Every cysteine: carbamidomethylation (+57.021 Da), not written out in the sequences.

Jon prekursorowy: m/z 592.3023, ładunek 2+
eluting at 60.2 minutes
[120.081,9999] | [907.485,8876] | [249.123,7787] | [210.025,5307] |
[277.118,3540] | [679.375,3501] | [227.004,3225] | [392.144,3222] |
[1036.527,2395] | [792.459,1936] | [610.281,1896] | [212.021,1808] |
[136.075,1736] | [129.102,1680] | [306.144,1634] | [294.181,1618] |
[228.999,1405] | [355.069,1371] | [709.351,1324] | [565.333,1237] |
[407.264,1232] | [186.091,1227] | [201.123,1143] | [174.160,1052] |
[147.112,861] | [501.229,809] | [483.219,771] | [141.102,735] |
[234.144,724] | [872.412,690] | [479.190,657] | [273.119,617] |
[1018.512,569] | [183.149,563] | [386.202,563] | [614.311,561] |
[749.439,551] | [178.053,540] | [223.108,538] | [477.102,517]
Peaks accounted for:
147.112,y1 +K
294.181,y2 +F
407.264,y3 +L
565.333,y5 +SA
679.375,y6 +N
792.459,y7 +I
907.485,y8 +D
1036.527,y9 +E
277.118,b2 +FE
392.144,b3 +D
129.102,y1-18
1018.512,y9-18
872.412,b8-18
249.123,a2
273.119,int. NSA
386.202,int. INSA
120.081,imm F
Candidates, best first: {"FEDINSALFK": 0.99}
Modifications: none; Molecular formula: C55H82N12O17; Monoisotopic mass: 1182.5921 Da; Share of listed intensity explained: 63%; Bonds covered: 8 of 9; Protein: Hsp70 chaperone Ssb (SSB1, Q5A397); Location: 305-314

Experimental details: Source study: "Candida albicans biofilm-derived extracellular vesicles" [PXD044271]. Biological source: Candida albicans. Conditions of this sample: strain: SC5314; material: biofilm-derived extracellular vesicles; medium: RPMI 1640 with HEPES; time: 48 h biofilm growth. Protease used: trypsin. For these measurements the instrument was Q Exactive HF.